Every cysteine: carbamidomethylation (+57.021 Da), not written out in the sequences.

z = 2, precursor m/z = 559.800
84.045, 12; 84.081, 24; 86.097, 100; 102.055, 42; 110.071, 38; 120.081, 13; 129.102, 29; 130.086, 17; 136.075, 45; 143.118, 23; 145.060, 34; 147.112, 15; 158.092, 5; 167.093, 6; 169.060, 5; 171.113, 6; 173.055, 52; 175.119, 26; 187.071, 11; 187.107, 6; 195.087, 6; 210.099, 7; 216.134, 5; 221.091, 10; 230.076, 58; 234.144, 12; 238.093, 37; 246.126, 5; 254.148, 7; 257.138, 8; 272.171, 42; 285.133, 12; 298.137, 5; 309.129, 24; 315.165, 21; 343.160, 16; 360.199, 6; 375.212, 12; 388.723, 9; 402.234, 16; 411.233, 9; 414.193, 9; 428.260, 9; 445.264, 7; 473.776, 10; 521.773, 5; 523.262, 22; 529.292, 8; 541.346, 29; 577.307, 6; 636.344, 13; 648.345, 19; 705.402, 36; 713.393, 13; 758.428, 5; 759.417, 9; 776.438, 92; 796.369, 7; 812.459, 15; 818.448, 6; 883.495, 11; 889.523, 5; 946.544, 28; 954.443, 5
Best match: (carb)-EGIAFRPASK (0.99)
Elemental formula: C49H79N15O15
Calculated monoisotopic mass: 1117.5880 Da
Explained intensity: 60%
Bonds covered: 7 of 9
Protein match: Desmoglein-3 (DSG3, P32926)
Residues: 379-388
Species: Homo sapiens
Observed mass: 1117.585 Da
Interpreted peaks: 84.045 -> E-H2O immonium | 84.081 -> K-NH3 immonium | 86.097 -> L/I immonium | 102.055 -> E immonium | 120.081 -> F immonium | 129.102 -> y1-H2O | 130.086 -> y1-NH3 | 143.118 -> GI-CO internal | 145.060 -> a1 | 147.112 -> y1 | 171.113 -> GI internal | 173.055 -> b1 | 216.134 -> y2-H2O | 230.076 -> b2 | 234.144 -> y2 | 315.165 -> a3 | 343.160 -> b3 | 375.212 -> AFR internal | 388.723 -> y7++ | 402.234 -> y4 | 414.193 -> b4 | 445.264 -> y8++ | 473.776 -> y9++ | 705.402 -> y6 | 758.428 -> y7-H2O | 759.417 -> y7-NH3 | 776.438 -> y7 | 889.523 -> y8 | 946.544 -> y9

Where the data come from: The sample was prepared from Homo sapiens. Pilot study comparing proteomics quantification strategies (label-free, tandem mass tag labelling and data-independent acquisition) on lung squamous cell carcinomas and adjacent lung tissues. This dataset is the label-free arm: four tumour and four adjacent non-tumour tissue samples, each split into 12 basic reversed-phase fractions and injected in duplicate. Experimental condition: material: lung tissue; clinical group: lung squamous cell carcinoma tumor; method: label-free LC-MS/MS, Q Exactive, basic reversed-phase fractionation; fraction: bRPLC fraction 08. Digestion was done with trypsin. Fragmentation = HCD.